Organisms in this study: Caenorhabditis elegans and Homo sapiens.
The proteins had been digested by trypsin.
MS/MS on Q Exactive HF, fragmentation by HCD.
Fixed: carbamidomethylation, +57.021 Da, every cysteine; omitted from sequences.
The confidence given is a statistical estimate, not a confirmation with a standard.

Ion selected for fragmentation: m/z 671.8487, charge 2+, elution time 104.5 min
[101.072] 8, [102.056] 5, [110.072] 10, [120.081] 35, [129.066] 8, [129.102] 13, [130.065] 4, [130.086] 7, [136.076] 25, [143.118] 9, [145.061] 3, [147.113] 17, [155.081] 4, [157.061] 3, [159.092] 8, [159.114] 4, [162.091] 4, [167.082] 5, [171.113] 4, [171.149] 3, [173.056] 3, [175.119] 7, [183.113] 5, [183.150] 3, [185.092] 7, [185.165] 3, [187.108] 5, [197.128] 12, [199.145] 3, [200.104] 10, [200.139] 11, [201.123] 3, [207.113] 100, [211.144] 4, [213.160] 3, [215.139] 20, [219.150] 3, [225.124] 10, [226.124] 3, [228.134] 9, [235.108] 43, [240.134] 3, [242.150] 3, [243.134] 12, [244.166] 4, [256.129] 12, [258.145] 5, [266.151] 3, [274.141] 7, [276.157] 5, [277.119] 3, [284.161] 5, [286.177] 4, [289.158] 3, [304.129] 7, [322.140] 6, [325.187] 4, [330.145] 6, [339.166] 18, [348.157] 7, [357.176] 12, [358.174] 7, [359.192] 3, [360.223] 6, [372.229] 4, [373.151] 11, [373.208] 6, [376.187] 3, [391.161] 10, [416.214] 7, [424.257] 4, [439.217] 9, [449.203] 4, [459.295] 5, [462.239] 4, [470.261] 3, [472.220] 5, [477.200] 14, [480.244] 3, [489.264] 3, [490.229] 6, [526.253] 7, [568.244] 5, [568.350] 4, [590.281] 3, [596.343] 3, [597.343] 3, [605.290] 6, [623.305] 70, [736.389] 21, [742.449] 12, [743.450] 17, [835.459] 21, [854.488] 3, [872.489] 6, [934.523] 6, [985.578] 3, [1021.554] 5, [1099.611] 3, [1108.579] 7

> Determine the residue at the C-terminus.
Lysine, i.e. K.

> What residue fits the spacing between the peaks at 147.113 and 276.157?
The peaks are 129.044 apart, matching glutamate (E) with residue mass 129.043.

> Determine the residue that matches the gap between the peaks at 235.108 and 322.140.
The gap amounts to 87.032; the matching residue is serine (S) at residue mass 87.032.

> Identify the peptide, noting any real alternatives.
SFSSVVLPSYEK
Confidence in the match: secure
Lower-ranked matches: none in contention

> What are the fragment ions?
immonium E at 102.06, immonium F at 120.08, y1-H2O at 129.10, y1-NH3 at 130.09, immonium Y at 136.08, y1 at 147.11, internal SV-CO at 159.11, internal PS-H2O at 167.08, internal VV-CO at 171.15, internal LP-CO at 183.15, internal PS at 185.09, internal VL-CO at 185.17, internal SV at 187.11, internal VV at 199.15, a2 at 207.11, internal LP at 211.14, internal VL at 213.16, b2 at 235.11, internal SSV-H2O at 256.13, y2-H2O at 258.15, internal SSV at 274.14, y2 at 276.16, internal SVV at 286.18, b3-H2O at 304.13, b3 at 322.14, internal PSY-H2O at 330.15, internal PSY at 348.16, internal SSVV at 373.21, b4-H2O at 391.16, y3 at 439.22, internal PSYE at 477.20, b5-H2O at 490.23, y4 at 526.25, y5-H2O at 605.29, y5 at 623.31, y6 at 736.39, y7 at 835.46, y8 at 934.52, y9 at 1021.55, y10 at 1108.58
Further peaks fit a co-eluting peptide: ELNIEPSVVNVK, 2+, precursor 670.88. Ions: b2 at 243.13, b3 at 357.18, y3 at 360.22, y4 at 459.30, b4 at 470.26, y7 at 742.45